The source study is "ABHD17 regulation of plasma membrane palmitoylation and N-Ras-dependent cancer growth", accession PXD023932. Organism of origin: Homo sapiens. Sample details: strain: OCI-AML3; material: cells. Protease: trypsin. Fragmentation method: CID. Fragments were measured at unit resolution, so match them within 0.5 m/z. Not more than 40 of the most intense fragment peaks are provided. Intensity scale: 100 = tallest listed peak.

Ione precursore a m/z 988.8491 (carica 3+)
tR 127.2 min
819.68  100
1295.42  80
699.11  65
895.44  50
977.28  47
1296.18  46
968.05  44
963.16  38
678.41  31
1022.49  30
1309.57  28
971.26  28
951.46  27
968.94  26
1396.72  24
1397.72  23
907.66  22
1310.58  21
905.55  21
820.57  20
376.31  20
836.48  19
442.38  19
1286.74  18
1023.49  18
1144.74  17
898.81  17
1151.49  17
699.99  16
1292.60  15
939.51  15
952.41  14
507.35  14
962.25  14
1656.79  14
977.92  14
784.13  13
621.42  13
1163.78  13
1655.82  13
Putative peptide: (tmt)-VIPATDLSEQISTAGTEAS(fo)GTGNMK(tmt) - probable
Modifications: a TMT 6/10/11-plex tag on the N-terminus, formylation on S19 and a TMT 6/10/11-plex tag on K25; Elemental formula: C119[13C]8H212N30[15N]2O46S; Theoretical neutral mass: 2963.5163 Da; Mass error: +3.1 ppm; Source protein: Glycogen phosphorylase, liver form (PYGL, P06737); Position in protein: 657-681; Protein's organism: Homo sapiens; Stretches of unproven order: V1-I2, P3-L7, S8-E9, Q10-I11, S12-A14, G15-T16, G20-T21
Assigned peaks: y1 (376.31) | b2 (442.38) | y2 (507.35) | y3 (621.42) | y4 (678.41) | b11 2+ (699.11) | b13-H2O 2+ (784.13) | b14-H2O 2+ (819.68) | y6 (836.48) | y16 2+ (905.55) | b16 2+ (907.66) | b7 (939.51) | y7 (951.46) | y7 isotope (952.41) | b17-H2O 2+ (963.16) | y8 (1022.49) | y8 isotope (1023.49) | y9 (1151.49) | b22-H2O 2+ (1163.78) | y11-NH3 (1292.60) | b24 2+ (1295.42) | y11 (1309.57) | y11 isotope (1310.58) | b11 (1396.72) | b11 isotope (1397.72) | b14 (1655.82) | b14 isotope (1656.79)